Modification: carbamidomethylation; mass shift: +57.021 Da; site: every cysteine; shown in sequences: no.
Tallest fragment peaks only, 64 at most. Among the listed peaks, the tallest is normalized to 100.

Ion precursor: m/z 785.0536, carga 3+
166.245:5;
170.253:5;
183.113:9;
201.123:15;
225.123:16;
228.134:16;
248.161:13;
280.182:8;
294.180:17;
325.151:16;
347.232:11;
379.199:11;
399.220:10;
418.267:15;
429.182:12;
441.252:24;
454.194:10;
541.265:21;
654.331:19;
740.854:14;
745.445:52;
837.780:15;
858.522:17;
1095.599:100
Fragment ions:
* 248.161 = y2 +TK
* 347.232 = y3 +V
* 418.267 = y4 +A
* 745.445 = y7 +DVI
* 858.522 = y8 +I
* 201.123 = a2
Assignment: EVSVDSVFEQDEMIDVIAVTK
Posterior probability: 90%
Alternatives: none close
Mods: none; Molecular formula: C102H165N23O38S; Species: Candida albicans; Precursor neutral mass: 2352.139 Da

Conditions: The sample is from Candida albicans. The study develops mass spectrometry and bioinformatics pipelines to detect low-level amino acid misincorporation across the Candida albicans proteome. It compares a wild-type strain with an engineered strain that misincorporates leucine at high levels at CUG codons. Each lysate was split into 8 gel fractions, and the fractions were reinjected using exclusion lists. Sample details: strain: T0; genotype: wild type; material: cells; medium: YPD; time: exponential phase (OD 1.0-1.5). The peptides result from digestion with trypsin. Data acquired on Q Exactive.